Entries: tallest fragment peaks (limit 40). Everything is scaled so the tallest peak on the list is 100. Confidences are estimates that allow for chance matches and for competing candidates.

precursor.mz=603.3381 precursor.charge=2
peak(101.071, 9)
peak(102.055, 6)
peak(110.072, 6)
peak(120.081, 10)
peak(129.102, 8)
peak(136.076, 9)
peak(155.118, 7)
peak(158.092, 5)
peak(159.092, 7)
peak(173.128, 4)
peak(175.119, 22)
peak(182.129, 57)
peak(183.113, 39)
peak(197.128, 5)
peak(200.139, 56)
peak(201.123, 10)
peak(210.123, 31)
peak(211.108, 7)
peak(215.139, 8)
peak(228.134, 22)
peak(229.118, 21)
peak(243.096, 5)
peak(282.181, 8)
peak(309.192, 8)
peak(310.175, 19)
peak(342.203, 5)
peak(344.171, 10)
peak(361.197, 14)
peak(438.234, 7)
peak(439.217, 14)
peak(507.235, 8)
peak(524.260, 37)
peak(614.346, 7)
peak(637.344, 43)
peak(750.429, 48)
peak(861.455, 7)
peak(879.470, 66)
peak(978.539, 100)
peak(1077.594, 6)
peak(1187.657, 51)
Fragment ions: 175.12 y1 +R, 361.20 y2 +W, 524.26 y3 +Y, 637.34 y4 +L, 750.43 y5 +L, 879.47 y6 +E, 978.54 y7 +V, 228.13 b2 +QV, 158.09 y1-NH3, 344.17 y2-NH3, 507.24 y3-NH3, 861.46 y6-H2O, 210.12 b2-H2O, 211.11 b2-NH3, 309.19 b3-H2O, 310.18 b3-NH3, 438.23 b4-H2O, 439.22 b4-NH3, 101.07 a1, 200.14 a2, 201.12 internal VE-CO, 229.12 internal VE, 342.20 internal VEL, 102.06 imm. E, 136.08 imm. Y, 159.09 imm. W
Top candidate: QVVELLYWR
ID confidence: almost certain, 99%
Modified residues: none
Chemical formula: C58H88N14O14
Calculated monoisotopic mass: 1204.6604 Da
Precursor error: +1.0 ppm
Backbone bonds with an ion: 7 of 8
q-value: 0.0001
Protein match: Reticulon (rtn4a, Q4G5V9)
Location: 24-32
Organism: Danio rerio
Neutral mass: 1204.662 Da

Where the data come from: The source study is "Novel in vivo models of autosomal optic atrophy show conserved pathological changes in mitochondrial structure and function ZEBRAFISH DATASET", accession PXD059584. The sample was prepared from Danio rerio. The study tests how loss of Opa1, the gene behind autosomal optic atrophy, affects mitochondrial proteins in vivo, using zebrafish opa1 crispant larvae. Heads of opa1 crispant and buffer-injected control larvae at about 123 hours post fertilisation were compared by label-free proteomics. Digestion enzyme: trypsin. Instrument | Q Exactive. Note that fragments of known charge are reported as if singly charged.